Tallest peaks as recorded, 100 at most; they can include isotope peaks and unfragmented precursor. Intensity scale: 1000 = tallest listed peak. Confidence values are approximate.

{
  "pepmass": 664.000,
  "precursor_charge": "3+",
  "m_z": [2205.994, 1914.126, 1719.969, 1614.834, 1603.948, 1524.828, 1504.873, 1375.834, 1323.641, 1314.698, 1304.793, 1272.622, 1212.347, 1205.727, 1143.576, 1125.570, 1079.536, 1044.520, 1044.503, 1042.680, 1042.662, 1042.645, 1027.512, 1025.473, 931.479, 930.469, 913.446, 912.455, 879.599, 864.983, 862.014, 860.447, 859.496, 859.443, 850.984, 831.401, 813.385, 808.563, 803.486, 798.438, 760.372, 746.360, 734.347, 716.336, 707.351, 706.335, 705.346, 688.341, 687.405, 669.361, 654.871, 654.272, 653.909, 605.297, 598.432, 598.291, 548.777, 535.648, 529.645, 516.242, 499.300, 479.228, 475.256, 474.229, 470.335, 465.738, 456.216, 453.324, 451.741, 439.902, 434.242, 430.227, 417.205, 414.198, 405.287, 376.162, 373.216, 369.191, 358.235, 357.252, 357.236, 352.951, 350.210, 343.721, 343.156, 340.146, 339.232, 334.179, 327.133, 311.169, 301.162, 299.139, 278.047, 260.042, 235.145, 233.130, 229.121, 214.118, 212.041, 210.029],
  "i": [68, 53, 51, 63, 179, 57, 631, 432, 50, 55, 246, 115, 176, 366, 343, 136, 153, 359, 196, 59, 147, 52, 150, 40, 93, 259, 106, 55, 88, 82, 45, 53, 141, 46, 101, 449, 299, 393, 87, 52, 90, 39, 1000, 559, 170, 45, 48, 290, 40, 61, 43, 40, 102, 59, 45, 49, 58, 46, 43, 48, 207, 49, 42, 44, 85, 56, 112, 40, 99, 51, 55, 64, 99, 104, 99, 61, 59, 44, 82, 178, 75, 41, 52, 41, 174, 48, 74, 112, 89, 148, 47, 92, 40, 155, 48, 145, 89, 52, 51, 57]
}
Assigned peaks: y3+ (373.216) | y6+ (760.372) | b6+ (746.360) | b7+ (859.443) | b7++ (430.227) | y4-NH3++ (235.145) | y15-NH3++ (913.446) | b3-H2O+ (414.198)
Suggested sequence: FHFSNLLIEENC(cam)LTPR [90%]
Molecular formula: C89H136N24O26S
Calculated mass: 1988.9778 Da
Matched intensity: 4%
Protein: Mitochondrial holo-[acyl-carrier-protein] synthase (PPT2, Q12036)
Position in protein: 57-72
Order not shown by the fragments: F1-L6, I8-E10, N11-L13, T14-R16

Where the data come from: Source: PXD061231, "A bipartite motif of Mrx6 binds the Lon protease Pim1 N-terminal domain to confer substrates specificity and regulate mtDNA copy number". The sample is from Saccharomyces cerevisiae. Sample conditions: material: mitochondria. Digestion of the proteins employed trypsin. Acquisition instrument: impact II. Fragments with a clear isotope pattern were recalculated as singly charged ions.